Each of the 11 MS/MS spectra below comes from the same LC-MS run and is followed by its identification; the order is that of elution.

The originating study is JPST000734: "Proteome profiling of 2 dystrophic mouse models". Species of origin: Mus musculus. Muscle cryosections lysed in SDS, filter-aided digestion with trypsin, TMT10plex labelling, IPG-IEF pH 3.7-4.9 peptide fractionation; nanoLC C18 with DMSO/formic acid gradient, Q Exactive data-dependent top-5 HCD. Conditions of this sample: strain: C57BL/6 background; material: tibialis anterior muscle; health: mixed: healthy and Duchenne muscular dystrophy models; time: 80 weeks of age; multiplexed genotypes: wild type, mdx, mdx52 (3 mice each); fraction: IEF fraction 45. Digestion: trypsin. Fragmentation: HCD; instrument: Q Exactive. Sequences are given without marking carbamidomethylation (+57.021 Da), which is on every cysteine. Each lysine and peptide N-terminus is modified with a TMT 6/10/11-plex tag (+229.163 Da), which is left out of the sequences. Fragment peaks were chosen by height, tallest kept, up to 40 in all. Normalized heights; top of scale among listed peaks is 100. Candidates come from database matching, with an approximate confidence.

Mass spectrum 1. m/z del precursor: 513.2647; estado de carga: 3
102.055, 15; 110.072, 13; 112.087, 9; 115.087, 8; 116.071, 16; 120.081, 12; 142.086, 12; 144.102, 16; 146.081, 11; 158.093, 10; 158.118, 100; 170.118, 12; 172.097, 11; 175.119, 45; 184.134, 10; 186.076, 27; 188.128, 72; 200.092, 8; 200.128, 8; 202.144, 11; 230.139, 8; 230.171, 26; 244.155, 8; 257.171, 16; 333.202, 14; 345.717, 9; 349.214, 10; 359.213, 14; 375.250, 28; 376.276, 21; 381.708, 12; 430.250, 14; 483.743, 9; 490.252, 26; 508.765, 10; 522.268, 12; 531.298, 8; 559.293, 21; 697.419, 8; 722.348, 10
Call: EAETRAEFAER, confident, 99%
Interpreted peaks:
| m/z | ion |
|---|---|
| 175.119 | y1 |
| 490.252 | y8++ |
| 230.171 | whole tag |
| 559.293 | b3 |
| 102.055 | immonium E |
| 359.213 | b1 |
| 430.250 | b2 |
| 120.081 | immonium F |
| 522.268 | y4 |
| 158.093 | y1-NH3 |
| 722.348 | y6 |
| 508.765 | b7++ |
| 112.087 | immonium R-NH3 |
| 531.298 | a3 |

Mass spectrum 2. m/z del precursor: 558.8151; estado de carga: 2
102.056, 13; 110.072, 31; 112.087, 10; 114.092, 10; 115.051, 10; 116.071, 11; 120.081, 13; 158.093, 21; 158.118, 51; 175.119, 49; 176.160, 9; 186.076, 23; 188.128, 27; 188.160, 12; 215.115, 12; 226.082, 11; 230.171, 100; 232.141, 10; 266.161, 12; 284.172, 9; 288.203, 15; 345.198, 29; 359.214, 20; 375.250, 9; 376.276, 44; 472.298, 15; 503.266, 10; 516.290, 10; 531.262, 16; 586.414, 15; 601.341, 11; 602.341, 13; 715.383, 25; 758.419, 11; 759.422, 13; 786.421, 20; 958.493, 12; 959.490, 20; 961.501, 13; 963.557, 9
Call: ELENAVGR, confident, 99%
Interpreted peaks:
| m/z | ion |
|---|---|
| 230.171 | whole tag |
| 175.119 | y1 |
| 715.383 | b4 |
| 158.093 | y1-NH3 |
| 786.421 | b5 |
| 359.214 | b1 |
| 472.298 | b2 |
| 102.056 | immonium E |
| 215.115 | y2-NH3 |
| 758.419 | y7 |
| 601.341 | b3 |
| 112.087 | immonium R-NH3 |
| 516.290 | y5 |
| 232.141 | y2 |

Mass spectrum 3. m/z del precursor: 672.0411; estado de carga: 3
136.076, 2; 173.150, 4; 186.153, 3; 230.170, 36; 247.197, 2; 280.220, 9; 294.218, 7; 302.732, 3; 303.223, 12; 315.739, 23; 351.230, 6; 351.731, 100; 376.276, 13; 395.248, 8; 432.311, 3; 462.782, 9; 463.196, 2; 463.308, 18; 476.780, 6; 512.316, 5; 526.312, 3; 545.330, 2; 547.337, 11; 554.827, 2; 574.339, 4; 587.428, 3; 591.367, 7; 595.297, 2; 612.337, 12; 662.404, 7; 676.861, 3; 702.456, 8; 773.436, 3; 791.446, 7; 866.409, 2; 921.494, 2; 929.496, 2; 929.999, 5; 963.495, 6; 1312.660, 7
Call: KDSEPGSSASFSK, fairly confident, 90%
Interpreted peaks:
| m/z | ion |
|---|---|
| 351.731 | b2++ |
| 230.170 | whole tag |
| 463.308 | y2 |
| 376.276 | y1 |
| 395.248 | b3++ |
| 702.456 | b2 |
| 1312.660 | y11 |
| 294.218 | b1++ |
| 587.428 | b1 |

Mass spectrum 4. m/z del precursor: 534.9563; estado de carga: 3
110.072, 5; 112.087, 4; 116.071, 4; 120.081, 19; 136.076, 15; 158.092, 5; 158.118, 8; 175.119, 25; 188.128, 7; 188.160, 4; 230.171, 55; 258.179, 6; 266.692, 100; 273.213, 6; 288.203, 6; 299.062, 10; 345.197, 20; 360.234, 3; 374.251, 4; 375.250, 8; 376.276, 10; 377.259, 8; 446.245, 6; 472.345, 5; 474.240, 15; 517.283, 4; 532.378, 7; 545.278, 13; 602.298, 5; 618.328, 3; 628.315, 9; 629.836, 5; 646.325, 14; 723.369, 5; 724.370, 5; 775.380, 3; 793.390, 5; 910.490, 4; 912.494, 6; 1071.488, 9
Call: DEATFYDKR, confident, 99%
Interpreted peaks:
| m/z | ion |
|---|---|
| 266.692 | y2++ |
| 230.171 | whole tag |
| 175.119 | y1 |
| 345.197 | b1 |
| 120.081 | immonium F |
| 474.240 | b2 |
| 136.076 | immonium Y |
| 646.325 | b4 |
| 545.278 | b3 |
| 1071.488 | b7 |
| 628.315 | b4-H2O |
| 532.378 | y2 |
| 446.245 | a2 |
| 258.179 | y2-NH3++ |
| 793.390 | b5 |
| 158.092 | y1-NH3 |
| 629.836 | y8++ |
| 112.087 | immonium R-NH3 |
| 517.283 | a3 |
| 618.328 | a4 |
| 775.380 | b5-H2O |

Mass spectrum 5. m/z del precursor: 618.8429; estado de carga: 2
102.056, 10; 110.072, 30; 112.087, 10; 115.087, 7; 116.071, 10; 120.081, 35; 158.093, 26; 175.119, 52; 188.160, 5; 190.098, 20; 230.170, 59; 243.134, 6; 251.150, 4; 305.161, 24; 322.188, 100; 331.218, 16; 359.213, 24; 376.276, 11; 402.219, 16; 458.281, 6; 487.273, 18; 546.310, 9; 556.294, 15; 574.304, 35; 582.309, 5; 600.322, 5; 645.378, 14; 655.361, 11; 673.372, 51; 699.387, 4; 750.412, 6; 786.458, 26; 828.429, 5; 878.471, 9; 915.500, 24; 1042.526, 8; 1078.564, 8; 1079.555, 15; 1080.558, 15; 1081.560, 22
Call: EQSVLEFR, confident, 99%
Interpreted peaks:
| m/z | ion |
|---|---|
| 322.188 | y2 |
| 230.170 | whole tag |
| 175.119 | y1 |
| 673.372 | b4 |
| 120.081 | immonium F |
| 574.304 | b3 |
| 786.458 | b5 |
| 158.093 | y1-NH3 |
| 359.213 | b1 |
| 305.161 | y2-NH3 |
| 915.500 | b6 |
| 487.273 | b2 |
| 331.218 | a1 |
| 556.294 | b3-H2O |
| 645.378 | y5-H2O |
| 655.361 | b4-H2O |
| 112.087 | immonium R-NH3 |
| 102.056 | immonium E |
| 546.310 | a3 |
| 878.471 | y7 |
| 750.412 | y6 |
| 243.134 | LE internal |

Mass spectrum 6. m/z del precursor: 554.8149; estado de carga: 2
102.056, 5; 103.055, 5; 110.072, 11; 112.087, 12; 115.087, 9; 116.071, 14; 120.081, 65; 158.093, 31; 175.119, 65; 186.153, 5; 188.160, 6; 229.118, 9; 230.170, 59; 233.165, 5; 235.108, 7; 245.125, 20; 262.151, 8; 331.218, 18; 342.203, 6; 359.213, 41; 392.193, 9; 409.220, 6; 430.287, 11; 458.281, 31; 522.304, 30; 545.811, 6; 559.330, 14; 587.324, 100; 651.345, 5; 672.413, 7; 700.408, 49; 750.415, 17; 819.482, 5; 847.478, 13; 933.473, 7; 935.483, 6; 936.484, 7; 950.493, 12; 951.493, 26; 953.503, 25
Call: EVELFSR, confident, 99%
Interpreted peaks:
| m/z | ion |
|---|---|
| 587.324 | b3 |
| 175.119 | y1 |
| 120.081 | immonium F |
| 230.170 | whole tag |
| 700.408 | b4 |
| 359.213 | b1 |
| 158.093 | y1-NH3 |
| 458.281 | b2 |
| 522.304 | y4 |
| 245.125 | y2-NH3 |
| 331.218 | a1 |
| 750.415 | y6 |
| 559.330 | a3 |
| 847.478 | b5 |
| 112.087 | immonium R-NH3 |
| 430.287 | a2 |
| 229.118 | VE internal |
| 392.193 | y3-NH3 |
| 262.151 | y2 |
| 235.108 | FS internal |
| 672.413 | a4 |
| 342.203 | VEL internal |
| 545.811 | prec-H2O++ |
| 409.220 | y3 |
| 651.345 | y5 |
| 102.056 | immonium E |
| 819.482 | a5 |

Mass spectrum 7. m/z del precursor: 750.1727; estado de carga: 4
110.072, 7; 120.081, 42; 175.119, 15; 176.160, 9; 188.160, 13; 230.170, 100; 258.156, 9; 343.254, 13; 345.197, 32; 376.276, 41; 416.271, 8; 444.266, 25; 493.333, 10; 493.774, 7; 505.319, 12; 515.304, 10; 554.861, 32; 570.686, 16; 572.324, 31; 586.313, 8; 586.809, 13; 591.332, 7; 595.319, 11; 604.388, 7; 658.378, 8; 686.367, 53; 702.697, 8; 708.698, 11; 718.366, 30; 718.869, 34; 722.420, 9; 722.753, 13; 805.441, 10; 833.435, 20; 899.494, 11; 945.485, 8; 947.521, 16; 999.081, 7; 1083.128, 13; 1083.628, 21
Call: DVQNFPAATDEKDKFVEK, confident, 99%
Interpreted peaks:
| m/z | ion |
|---|---|
| 230.170 | whole tag |
| 686.367 | b4 |
| 120.081 | immonium F |
| 376.276 | y1 |
| 345.197 | b1 |
| 554.861 | y5++ |
| 572.324 | b3 |
| 444.266 | b2 |
| 1083.628 | y13++ isotope |
| 833.435 | b5 |
| 570.686 | y8+++ |
| 722.753 | y13+++ isotope |
| 1083.128 | y13++ |
| 505.319 | y2 |
| 805.441 | a5 |
| 722.420 | y13+++ |
| 416.271 | a2 |
| 945.485 | b13++ |
| 604.388 | y3 |
| 999.081 | y11++ |

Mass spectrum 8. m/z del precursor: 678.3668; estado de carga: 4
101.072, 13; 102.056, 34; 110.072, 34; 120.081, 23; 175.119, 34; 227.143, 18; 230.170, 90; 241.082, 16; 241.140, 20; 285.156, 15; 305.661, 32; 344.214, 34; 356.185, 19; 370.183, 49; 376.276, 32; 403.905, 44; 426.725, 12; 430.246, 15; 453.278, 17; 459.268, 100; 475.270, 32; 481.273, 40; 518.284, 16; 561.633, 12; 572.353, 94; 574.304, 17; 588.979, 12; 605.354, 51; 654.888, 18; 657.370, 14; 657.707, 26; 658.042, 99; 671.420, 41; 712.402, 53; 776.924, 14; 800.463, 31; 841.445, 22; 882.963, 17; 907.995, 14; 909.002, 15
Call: NHEELKVDEETQEVLGNLR, confident, 99%
Interpreted peaks:
| m/z | ion |
|---|---|
| 459.268 | y4 |
| 658.042 | y15+++ |
| 572.353 | y5 |
| 230.170 | whole tag |
| 712.402 | b8++ |
| 605.354 | b6++ |
| 370.183 | b4++ |
| 403.905 | b6+++ |
| 671.420 | y6 |
| 481.273 | b2 |
| 175.119 | y1 |
| 344.214 | b1 |
| 110.072 | immonium H |
| 102.056 | immonium E |
| 475.270 | b8+++ |
| 305.661 | b3++ |
| 800.463 | y7 |
| 841.445 | b10++ |
| 241.140 | b2++ |
| 654.888 | b7++ |
| 453.278 | a2 |
| 882.963 | b11-H2O++ |
| 518.284 | b9+++ |
| 285.156 | LGN internal |
| 776.924 | b9++ |
| 101.072 | immonium Q |
| 426.725 | b5++ |

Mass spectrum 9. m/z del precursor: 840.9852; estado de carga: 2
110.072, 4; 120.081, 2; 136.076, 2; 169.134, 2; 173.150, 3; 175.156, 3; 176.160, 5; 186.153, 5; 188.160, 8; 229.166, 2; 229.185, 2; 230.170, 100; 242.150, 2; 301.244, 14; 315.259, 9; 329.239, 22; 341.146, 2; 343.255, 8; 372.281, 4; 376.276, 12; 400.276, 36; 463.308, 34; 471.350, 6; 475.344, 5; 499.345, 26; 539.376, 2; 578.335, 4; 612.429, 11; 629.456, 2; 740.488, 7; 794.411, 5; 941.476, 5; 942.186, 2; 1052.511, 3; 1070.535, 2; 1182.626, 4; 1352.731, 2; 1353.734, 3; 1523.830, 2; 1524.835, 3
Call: VAVIQFSEDSK, confident, 99%
Interpreted peaks:
| m/z | ion |
|---|---|
| 230.170 | whole tag |
| 400.276 | b2 |
| 463.308 | y2 |
| 499.345 | b3 |
| 329.239 | b1 |
| 301.244 | a1 |
| 376.276 | y1 |
| 612.429 | b4 |
| 740.488 | b5 |
| 471.350 | a3 |
| 941.476 | y6 |
| 794.411 | y5 |
| 578.335 | y3 |
| 372.281 | a2 |
| 1182.626 | y8 |
| 1052.511 | y7-NH3 |
| 1353.734 | y10 isotope |
| 120.081 | immonium F |
| 1352.731 | y10 |
| 242.150 | IQ internal |

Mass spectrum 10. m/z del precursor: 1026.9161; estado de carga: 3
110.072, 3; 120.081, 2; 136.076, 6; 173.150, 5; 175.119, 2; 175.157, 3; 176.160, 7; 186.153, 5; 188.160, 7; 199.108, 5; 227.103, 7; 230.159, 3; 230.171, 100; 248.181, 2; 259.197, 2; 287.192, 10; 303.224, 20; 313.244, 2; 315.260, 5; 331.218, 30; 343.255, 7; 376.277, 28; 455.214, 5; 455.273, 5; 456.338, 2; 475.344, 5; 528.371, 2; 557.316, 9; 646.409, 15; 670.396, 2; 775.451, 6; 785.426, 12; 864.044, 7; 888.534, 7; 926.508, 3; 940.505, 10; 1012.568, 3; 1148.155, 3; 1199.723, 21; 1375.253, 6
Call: TPEIDSYSTEGLKPTLLEGNVK, confident, 99%
Interpreted peaks:
| m/z | ion |
|---|---|
| 230.171 | whole tag |
| 331.218 | b1 |
| 376.277 | y1 |
| 1199.723 | y9 |
| 303.224 | a1 |
| 646.409 | y4 |
| 785.426 | b5 |
| 940.505 | b13++ |
| 557.316 | b3 |
| 227.103 | PE internal |
| 888.534 | y6 |
| 864.044 | y12++ |
| 775.451 | y5 |
| 136.076 | immonium Y |
| 199.108 | PT internal |
| 455.214 | PEID internal |
| 475.344 | y2 |
| 528.371 | GLK internal |
| 670.396 | b4 |

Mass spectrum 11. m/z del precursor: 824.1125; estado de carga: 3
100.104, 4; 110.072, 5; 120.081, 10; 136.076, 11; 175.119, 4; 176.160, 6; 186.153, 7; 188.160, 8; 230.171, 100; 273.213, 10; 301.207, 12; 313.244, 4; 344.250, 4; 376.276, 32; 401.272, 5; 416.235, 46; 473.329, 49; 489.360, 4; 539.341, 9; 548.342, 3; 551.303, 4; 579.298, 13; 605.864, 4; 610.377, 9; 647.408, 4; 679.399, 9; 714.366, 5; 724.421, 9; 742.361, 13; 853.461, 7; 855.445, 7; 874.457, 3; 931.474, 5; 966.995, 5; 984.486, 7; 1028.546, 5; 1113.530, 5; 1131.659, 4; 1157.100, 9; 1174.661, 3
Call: ADYYLEEFKENAYK, confident, 99%
Interpreted peaks:
| m/z | ion |
|---|---|
| 230.171 | whole tag |
| 416.235 | b2 |
| 376.276 | y1 |
| 579.298 | b3 |
| 742.361 | b4 |
| 301.207 | b1 |
| 136.076 | immonium Y |
| 120.081 | immonium F |
| 273.213 | a1 |
| 724.421 | y4 |
| 539.341 | y2 |
| 679.399 | y7++ |
| 610.377 | y3 |
| 855.445 | b5 |
| 984.486 | b6 |
| 853.461 | y5 |
| 1113.530 | b7 |
| 714.366 | a4 |
| 551.303 | a3 |
| 605.864 | y6++ |